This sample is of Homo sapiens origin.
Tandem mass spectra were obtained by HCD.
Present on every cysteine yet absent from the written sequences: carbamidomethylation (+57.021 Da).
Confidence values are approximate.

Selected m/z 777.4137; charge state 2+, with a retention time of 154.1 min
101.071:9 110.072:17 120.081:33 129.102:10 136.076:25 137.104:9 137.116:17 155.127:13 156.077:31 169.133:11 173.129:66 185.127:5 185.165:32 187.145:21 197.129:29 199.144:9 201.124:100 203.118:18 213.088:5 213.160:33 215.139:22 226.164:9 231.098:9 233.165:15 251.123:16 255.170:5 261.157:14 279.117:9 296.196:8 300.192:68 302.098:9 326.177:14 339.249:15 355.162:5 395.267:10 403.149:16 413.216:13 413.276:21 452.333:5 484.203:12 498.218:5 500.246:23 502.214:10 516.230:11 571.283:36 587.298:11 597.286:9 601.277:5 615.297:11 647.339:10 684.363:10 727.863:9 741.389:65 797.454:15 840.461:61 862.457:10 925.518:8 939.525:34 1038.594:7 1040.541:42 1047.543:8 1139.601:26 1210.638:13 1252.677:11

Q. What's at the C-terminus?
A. H, that is, histidine.

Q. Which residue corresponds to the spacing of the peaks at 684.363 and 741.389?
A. The gap amounts to 57.026; the matching residue is glycine (G) at residue mass 57.021.

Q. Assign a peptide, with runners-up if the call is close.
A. ITEGDVVVGIASSGLH (99%)

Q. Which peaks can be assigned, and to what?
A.
- y1, 156.077
- y4, 413.216
- y5, 500.246
- y6, 571.283
- y7, 684.363
- y8, 741.389
- y9, 840.461
- y10, 939.525
- y11, 1038.594
- y13, 1210.638
- b2, 215.139
- b5, 516.230
- b6, 615.297
- b2-18, 197.129
- b5-18, 498.218
- b6-18, 597.286
- a2, 187.145
- EGD internal, 302.098
- TEGD internal, 403.149
- imm H, 110.072

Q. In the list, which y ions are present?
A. y1, y4, y5, y6, y7, y8, y9, y10, y11 and y13.

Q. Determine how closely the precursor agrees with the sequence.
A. Calculated m/z 777.4121 implies an error of +2.0 ppm.

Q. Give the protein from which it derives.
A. Trifunctional purine biosynthetic protein adenosine-3 (GART, P22102), residues 605 to 620.